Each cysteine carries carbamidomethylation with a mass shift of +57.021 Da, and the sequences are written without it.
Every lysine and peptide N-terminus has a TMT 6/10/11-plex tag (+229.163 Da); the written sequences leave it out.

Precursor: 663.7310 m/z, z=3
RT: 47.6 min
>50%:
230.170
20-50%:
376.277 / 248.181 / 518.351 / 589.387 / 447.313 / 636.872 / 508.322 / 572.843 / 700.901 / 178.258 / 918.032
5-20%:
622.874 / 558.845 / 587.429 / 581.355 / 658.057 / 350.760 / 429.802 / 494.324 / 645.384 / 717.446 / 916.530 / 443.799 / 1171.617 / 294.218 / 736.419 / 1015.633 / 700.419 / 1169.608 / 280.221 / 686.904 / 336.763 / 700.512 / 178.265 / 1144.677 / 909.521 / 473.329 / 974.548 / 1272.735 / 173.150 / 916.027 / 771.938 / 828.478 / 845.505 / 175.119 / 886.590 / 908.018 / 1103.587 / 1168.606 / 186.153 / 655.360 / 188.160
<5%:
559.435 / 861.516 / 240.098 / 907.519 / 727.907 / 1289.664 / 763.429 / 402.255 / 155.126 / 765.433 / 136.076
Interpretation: KLWEEQQAAAK 0.99
Mods: only the fixed ones; Elemental formula: C82[13C]12H152N19[15N]3O24; Calculated monoisotopic mass: 1988.1663 Da; Mass error: +2.4 ppm; Intensity explained: 63%; Bonds covered: 10 of 10; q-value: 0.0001; Precursor neutral mass: 1988.171 Da; Order not fixed by the main ion series: none
Fragment assignments:
ion	m/z
y1	376.277
y2	447.313
y3	518.351
y4	589.387
y5	717.446
y6	845.505
y7	974.548
y8	1103.587
y9	1289.664
b1	587.429
b1++	294.218
b2	700.512
b2++	350.760
b3	886.590
b3++	443.799
b4	1015.633
b4++	508.322
b5	1144.677
b5++	572.843
b6	1272.735
b6++	636.872
b7++	700.901
b8++	736.419
b9++	771.938
y5-NH3	700.419
y6-NH3	828.478
b8-NH3++	727.907
b9-NH3++	763.429
a1	559.435
precursor-NH3+++	658.057
intact tag	230.170

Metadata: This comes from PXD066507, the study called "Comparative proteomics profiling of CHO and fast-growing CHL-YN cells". Species of origin: Cricetulus griseus. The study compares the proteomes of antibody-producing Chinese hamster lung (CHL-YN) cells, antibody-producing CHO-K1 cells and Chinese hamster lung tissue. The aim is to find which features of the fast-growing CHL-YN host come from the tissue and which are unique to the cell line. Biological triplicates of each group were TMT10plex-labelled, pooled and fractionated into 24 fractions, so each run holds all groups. Sample details: tmt channels: CHO-K1-IgG cells, CHL-YN-IgG cells, lung tissue (triplicates); fraction: 24. Proteolysis was carried out with trypsin. Peptides were fragmented with HCD and the spectra were recorded on Orbitrap Fusion Lumos.